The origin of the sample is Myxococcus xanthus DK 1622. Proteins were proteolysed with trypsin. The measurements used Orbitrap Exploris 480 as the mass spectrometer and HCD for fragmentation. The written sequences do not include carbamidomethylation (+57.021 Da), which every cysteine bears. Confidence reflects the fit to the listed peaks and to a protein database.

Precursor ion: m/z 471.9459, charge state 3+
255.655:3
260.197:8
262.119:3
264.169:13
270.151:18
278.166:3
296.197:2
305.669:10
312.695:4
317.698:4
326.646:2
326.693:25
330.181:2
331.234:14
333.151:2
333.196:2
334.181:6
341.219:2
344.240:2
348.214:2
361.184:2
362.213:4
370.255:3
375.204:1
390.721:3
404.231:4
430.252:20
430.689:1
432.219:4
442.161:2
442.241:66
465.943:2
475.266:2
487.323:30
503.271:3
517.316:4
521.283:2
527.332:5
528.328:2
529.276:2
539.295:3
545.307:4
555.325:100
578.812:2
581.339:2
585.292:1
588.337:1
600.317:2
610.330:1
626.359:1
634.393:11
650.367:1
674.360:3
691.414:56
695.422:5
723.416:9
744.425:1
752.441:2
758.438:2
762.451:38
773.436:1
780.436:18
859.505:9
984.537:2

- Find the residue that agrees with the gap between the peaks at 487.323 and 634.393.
  The distance between the peaks is 147.070, which fits the residue mass of phenylalanine (F), 147.068.

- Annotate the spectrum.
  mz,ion
260.197,y2
262.119,internal GFG
278.166,b5++
317.698,y6++
326.693,b6++
331.234,y3
341.219,internal GVAL
361.184,internal GFGV
362.213,b7++
375.204,internal FGVA
390.721,b8++
430.252,y9++
442.241,b4
465.943,precursor-H2O+++
487.323,y5
527.332,a5
529.276,internal PAGFGV
555.325,b5
634.393,y6
691.414,y7
695.422,a7
723.416,b7
752.441,a8
762.451,y8
780.436,b8
859.505,y9

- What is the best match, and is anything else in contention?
  GRLDLPAGFGVALK, probability 99%